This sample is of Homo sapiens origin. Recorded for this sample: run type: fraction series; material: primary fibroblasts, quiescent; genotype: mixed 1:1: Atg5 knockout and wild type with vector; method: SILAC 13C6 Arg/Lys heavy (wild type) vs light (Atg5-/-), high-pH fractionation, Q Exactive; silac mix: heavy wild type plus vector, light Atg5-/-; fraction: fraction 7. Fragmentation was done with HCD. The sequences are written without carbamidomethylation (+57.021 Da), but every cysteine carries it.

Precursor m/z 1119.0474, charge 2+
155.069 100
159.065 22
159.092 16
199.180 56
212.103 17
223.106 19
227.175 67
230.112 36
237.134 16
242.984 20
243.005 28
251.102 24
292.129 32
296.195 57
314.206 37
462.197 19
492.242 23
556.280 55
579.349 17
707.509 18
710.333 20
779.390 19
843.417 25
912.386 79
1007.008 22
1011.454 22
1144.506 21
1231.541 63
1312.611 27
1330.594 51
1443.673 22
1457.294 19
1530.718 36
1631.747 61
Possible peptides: {"LLSYQTSLVSDGETWHVMGI picked at isotope +1": "likely", "LLSYQ[+0.9840]TSLVSDGETWHVMGI": "long shot"}
A deamidated peptide is hard to tell from a heavier isotope of the unmodified one.
Protein: D-3-phosphoglycerate dehydrogenase (PHGDH, O43175)
Location: 492-511
Assigned peaks, taking the likeliest candidate: {"227.175": "b2", "1231.541": "y11", "296.195": "b3-H2O", "199.180": "a2", "1330.594": "y12", "314.206": "b3", "230.112": "QT internal", "1530.718": "y14", "292.129": "YQ internal", "843.417": "y7", "251.102": "SY internal", "492.242": "LSYQ internal", "1443.673": "y13", "1144.506": "y10", "223.106": "SY-CO internal", "212.103": "QT-H2O internal", "159.092": "immonium W", "237.134": "HV internal"}